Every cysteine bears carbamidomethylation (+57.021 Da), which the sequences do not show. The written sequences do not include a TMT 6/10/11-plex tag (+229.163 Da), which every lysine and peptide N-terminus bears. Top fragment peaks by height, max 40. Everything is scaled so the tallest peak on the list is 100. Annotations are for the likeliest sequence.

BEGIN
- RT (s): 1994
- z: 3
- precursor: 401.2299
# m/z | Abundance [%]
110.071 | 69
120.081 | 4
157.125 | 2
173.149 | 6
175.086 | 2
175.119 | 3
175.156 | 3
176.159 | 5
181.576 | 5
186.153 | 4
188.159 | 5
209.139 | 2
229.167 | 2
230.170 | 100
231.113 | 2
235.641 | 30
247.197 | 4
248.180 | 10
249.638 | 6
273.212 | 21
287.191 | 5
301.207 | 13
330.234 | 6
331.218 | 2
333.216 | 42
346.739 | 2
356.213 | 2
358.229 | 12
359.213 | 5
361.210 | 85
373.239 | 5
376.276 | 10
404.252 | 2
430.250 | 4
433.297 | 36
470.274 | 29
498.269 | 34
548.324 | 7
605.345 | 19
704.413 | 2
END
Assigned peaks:
  376.276 y1
  433.297 y2
  548.324 y3
  605.345 y4
  704.413 y5
  361.210 b1
  498.269 b2
  249.638 b2^2
  333.216 a1
  470.274 a2
  110.071 H immonium
  230.170 whole tag
Leading candidate: MHVGDGK - very high, 99%
Monoisotopic mass: 1200.6691 Da; Intensity explained: 73%; Order taken from the database: none

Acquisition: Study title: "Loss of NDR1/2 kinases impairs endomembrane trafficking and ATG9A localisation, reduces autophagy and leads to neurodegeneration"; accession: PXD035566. Sample species: Mus musculus. Hippocampus lysis, trypsin digestion, TMT 10-plex labelling, pooling, C18 cleanup, sequential TiO2/Fe-NTA phosphoenrichment (flow-through for total proteome), high-pH reversed-phase fractionation; DDA on Orbitrap Eclipse with HCD MS2 or SPS MS3. The sample: strain: C57BL/6J background; material: hippocampus; time: postnatal day 20; extract: total proteome (phospho-enrichment flow-through), high-pH reversed-phase fraction; tmt mix: 5 control and 5 Ndr1/2 double knockout hippocampi; fraction: high-pH fraction 4. The digestion used trypsin. Instrument = Orbitrap Eclipse; fragmentation = HCD.